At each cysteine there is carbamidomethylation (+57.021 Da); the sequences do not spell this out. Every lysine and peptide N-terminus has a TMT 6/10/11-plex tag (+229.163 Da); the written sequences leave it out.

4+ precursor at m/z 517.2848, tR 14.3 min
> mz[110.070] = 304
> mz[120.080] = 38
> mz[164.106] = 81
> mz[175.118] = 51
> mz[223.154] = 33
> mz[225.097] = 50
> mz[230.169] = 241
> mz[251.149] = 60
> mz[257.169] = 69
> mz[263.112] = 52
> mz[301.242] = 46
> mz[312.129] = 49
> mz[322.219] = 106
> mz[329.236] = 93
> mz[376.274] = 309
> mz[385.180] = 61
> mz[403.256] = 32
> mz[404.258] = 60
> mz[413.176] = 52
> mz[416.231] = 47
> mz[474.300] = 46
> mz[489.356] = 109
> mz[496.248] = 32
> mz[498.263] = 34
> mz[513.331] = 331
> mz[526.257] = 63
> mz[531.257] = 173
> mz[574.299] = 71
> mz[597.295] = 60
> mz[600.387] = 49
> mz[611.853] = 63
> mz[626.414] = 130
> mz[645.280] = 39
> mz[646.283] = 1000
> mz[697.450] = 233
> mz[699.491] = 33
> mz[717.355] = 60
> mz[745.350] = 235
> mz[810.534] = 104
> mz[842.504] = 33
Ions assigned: 376.274: y1, 513.331: y2, 257.169: y2++, 626.414: y3, 697.450: y4, 810.534: y5, 474.300: y6++, 611.853: y9++, 416.231: b2, 531.257: b3, 646.283: b4, 745.350: b5, 717.355: a5, 223.154: int(HL-CO), 225.097: int(SH), 251.149: int(HL), 312.129: int(SSH), 413.176: int(TSSH), 110.070: H immonium, 230.169: intact tag
Candidate: GEDDVVTSSHLAIHK [99%]
PTMs: only the fixed ones
Precursor mass error: -5.3 ppm
Bonds covered: 11 of 14
Residues whose order the peaks leave open: G1-E2, T7-S9

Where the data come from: Protease for the digest: trypsin. Ion dissociation was performed by HCD.